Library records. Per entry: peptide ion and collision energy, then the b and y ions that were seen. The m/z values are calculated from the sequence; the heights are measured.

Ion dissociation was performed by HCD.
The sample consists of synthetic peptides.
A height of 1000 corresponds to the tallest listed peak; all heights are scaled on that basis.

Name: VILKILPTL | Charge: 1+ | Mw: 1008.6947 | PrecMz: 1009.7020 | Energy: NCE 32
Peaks
(213.160 311) = b2+,
(326.244 324) = b3+,
(330.202 102) = y3+,
(443.286 60) = y4+,
(454.339 320) = b4+,
(567.423 1000) = b5+,
(680.507 716) = b6+,
(684.465 47) = y6+,
(777.560 27) = b7+,
(797.549 32) = y7+,
(878.607 16) = b8+
END

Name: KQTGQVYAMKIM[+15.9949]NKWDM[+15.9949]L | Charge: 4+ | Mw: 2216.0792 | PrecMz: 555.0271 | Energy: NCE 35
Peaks
(132.102 712) = y1+,
(257.161 267) = b2+,
(272.148 150) = b5++,
(279.137 208) = y2+,
(358.208 152) = b3+,
(394.164 80) = y3+,
(415.230 274) = b4+,
(543.289 1000) = b5+,
(568.300 75) = b10++,
(605.802 197) = y9++,
(642.357 747) = b6+,
(671.322 259) = y10++,
(706.840 439) = y11++,
(788.372 308) = y12++,
(822.381 148) = y6+,
(969.417 75) = y7+,
(1082.501 90) = y8+
END

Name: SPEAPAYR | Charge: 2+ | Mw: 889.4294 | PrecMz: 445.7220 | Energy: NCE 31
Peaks
(175.119 142) = y1+,
(185.092 322) = b2+,
(253.640 135) = y4++,
(289.158 22) = y5++,
(314.135 292) = b3+,
(338.182 26) = y2+,
(385.172 87) = b4+,
(402.206 673) = y7++,
(409.219 69) = y3+,
(506.272 1000) = y4+,
(577.309 658) = y5+,
(706.352 703) = y6+,
(803.405 44) = y7+
END